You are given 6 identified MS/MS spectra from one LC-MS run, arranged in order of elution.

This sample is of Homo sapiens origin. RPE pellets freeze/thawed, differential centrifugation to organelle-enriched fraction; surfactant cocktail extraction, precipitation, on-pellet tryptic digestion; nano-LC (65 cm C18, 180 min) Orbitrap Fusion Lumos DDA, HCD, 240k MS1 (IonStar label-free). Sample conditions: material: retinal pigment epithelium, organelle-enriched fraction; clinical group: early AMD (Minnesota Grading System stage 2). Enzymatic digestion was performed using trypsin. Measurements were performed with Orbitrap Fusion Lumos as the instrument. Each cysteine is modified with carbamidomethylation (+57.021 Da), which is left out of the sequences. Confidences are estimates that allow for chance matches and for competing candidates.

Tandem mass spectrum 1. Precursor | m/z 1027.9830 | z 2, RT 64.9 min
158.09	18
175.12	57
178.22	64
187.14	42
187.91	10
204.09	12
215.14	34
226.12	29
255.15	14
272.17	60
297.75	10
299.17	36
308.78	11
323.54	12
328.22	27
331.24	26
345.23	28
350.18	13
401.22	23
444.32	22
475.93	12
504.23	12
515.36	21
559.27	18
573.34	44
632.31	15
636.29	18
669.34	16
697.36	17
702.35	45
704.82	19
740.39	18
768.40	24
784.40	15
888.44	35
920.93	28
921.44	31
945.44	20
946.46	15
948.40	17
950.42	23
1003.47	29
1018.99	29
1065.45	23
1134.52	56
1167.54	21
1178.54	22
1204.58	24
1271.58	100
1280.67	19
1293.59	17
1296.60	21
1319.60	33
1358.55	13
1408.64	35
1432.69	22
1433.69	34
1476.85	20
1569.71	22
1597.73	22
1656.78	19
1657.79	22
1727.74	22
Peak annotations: 158.09 y1-17, 175.12 y1, 187.14 a2, 215.14 b2, 328.22 b3, 573.34 y5, 636.29 y11(2+), 704.82 y12(2+), 784.40 b7, 888.44 y8, 920.93 y16(2+), 921.44 b8, 1003.47 y9, 1018.99 precursor-18(2+), 1134.52 y10, 1167.54 b10, 1271.58 y11, 1408.64 y12, 1727.74 y15
Sequence: TIIMSTHHMDEADLLGDR
Probability: 99%
Probably co-isolated: NALVSHLDGTTPVCEDIGR, charge 2, m/z 1027.50; its peaks: 299.17 b3, 345.23 y3, 1319.60 y12, 1432.69 y13, 1656.78 y15

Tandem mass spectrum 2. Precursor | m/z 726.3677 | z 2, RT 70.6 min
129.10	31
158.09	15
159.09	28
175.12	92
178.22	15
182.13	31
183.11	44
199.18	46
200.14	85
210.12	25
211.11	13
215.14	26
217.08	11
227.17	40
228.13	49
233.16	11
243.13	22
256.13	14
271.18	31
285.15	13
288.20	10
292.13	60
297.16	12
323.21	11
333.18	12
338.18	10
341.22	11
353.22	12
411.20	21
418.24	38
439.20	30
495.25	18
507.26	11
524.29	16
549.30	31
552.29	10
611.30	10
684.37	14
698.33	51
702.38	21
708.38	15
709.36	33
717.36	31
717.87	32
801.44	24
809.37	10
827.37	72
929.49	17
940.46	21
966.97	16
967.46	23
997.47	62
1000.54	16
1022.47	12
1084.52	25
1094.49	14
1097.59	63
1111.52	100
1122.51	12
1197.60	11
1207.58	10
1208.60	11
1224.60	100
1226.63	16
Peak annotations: 158.09 y1-17, 175.12 y1, 200.14 a2, 210.12 b2-18, 211.11 b2-17, 215.14 IE-28 internal, 217.08 ES internal, 228.13 b2, 243.13 IE internal, 285.15 ING internal, 323.21 b3-18, 338.18 y2, 341.22 b3, 495.25 b5-17, 611.30 y4, 698.33 y5, 717.36 precursor-18(2+), 717.87 precursor-18(2+) 13C, 827.37 y6, 940.46 y7, 997.47 y8, 1094.49 y9-17, 1111.52 y9, 1207.58 y10-17, 1224.60 y10
Sequence: QVINGIESCLYR
Probability: 99%

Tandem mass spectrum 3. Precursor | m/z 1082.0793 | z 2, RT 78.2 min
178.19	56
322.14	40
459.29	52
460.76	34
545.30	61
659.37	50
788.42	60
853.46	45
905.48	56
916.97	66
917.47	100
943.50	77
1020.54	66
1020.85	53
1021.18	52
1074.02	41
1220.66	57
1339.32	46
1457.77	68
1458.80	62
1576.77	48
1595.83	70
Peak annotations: 459.29 y4, 659.37 y6, 788.42 b15(2+), 916.97 b17(2+), 917.47 b9-18, 943.50 y8, 1220.66 b12, 1457.77 y13
Sequence: TGPVTLHTQTAIHFAEQIAK
Probability: 90%

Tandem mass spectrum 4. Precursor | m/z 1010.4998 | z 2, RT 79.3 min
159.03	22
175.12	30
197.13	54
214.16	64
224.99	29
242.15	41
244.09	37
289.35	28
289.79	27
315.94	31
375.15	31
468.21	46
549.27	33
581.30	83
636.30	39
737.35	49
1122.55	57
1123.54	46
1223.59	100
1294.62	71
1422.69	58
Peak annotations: 214.16 a2, 242.15 b2, 244.09 EN internal, 468.21 b4-17, 549.27 y4, 581.30 b5-17, 636.30 y5, 737.35 y6, 1122.55 y10, 1223.59 y11, 1294.62 y12, 1422.69 y13
Sequence: QIENLQATLGSQTSSWEK
Probability: 90%

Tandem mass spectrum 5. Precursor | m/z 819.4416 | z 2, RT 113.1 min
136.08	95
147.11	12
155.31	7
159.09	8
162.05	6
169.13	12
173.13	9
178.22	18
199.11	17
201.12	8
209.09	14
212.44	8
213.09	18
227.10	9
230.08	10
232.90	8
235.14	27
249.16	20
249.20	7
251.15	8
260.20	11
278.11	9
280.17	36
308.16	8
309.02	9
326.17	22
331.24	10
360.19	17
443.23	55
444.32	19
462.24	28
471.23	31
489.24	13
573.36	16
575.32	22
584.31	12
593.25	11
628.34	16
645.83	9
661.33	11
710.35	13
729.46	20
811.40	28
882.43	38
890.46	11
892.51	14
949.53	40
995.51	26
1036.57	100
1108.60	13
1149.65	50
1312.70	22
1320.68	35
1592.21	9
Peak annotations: 136.08 Y immonium, 147.11 y1, 173.13 LS-28 internal, 199.11 a2, 201.12 LS internal, 209.09 b2-18, 227.10 b2, 260.20 y2, 278.11 GYG internal, 308.16 b3-18, 326.17 b3, 331.24 y3, 360.19 PVY internal, 444.32 y4, 471.23 b4-18, 489.24 b4, 573.36 y5, 575.32 y11(2+), 584.31 b5-18, 729.46 y7, 892.51 y8, 949.53 y9, 1036.57 y10, 1149.65 y11, 1312.70 y12
Sequence: EPVYLSGYGVELAIK
Probability: 99%
Probably co-isolated: GVYPDLLATSGDYLR, charge 2, m/z 820.42; its peaks: 710.35 y6, 811.40 y7, 882.43 y8, 995.51 y9, 1108.60 y10, 1320.68 y12

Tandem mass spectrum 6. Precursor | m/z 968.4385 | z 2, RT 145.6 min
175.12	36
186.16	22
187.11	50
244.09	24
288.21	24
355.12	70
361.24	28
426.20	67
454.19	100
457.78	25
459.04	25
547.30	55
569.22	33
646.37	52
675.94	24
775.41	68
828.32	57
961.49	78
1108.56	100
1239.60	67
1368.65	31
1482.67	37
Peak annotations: 175.12 y1, 244.09 QD internal, 288.21 y2, 355.12 b3, 426.20 a4, 454.19 b4, 547.30 y4, 569.22 b5, 646.37 y5, 775.41 y6, 828.32 b7, 961.49 y7, 1108.56 y8, 1239.60 y9
Sequence: [-17.0265]-QQDVDQMFWEVMQLR
Probability: 99%